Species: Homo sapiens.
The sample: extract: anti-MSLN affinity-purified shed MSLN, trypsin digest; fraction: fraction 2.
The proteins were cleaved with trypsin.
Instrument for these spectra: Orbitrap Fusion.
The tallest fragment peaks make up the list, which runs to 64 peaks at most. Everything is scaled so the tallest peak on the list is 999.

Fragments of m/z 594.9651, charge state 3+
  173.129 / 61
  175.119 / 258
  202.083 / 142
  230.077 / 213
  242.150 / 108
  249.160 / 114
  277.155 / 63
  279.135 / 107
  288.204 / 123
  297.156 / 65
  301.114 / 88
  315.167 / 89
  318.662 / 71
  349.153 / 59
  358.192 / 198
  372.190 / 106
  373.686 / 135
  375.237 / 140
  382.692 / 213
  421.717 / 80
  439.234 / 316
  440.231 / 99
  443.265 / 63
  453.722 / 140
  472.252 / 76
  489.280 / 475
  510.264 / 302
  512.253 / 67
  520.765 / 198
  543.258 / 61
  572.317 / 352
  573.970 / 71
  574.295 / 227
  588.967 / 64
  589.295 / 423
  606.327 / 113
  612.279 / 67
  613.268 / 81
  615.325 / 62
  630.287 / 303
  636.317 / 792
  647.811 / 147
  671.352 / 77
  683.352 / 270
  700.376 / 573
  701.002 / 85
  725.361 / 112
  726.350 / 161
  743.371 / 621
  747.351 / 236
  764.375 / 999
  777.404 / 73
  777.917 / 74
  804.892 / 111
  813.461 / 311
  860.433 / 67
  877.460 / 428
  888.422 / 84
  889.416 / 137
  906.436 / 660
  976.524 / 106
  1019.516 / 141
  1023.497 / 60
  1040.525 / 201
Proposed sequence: DNAKNSLYLQM[Oxidation]NSLR
Estimated confidence: 99%
PTMs: oxidation on M11; Molecular formula: C74H123N23O26S; Precursor mass error: +0.2 ppm; Explained intensity: 88%; Cleavages seen: 12 of 14; Residues whose order the peaks leave open: D1-N2, K4-N5
Fragment ions:
175.119	y1
288.204	y2
375.237	y3
489.280	y4
636.317	y5
318.662	y5++
764.375	y6
382.692	y6++
877.460	y7
439.234	y7++
1040.525	y8
520.765	y8++
230.077	b2
301.114	b3
543.258	b5
630.287	b6
743.371	b7
372.190	b7++
906.436	b8
453.722	b8++
1019.516	b9
510.264	b9++
574.295	b10++
647.811	b11++
804.892	b14++
472.252	y4-NH3
572.317	y5-CH4SO
700.376	y6-CH4SO
747.351	y6-NH3
373.686	y6-H2O++
813.461	y7-CH4SO
860.433	y7-NH3
976.524	y8-CH4SO
1023.497	y8-NH3
512.253	y8-NH3++
612.279	b6-H2O
725.361	b7-H2O
726.350	b7-NH3
888.422	b8-H2O
889.416	b8-NH3
202.083	a2
588.967	precursor-H2O+++
589.295	precursor-NH3+++
242.150	int LQ
249.160	int LY-CO
277.155	int LY
297.156	int NSL-H2O
315.167	int NSL
443.265	int KNSL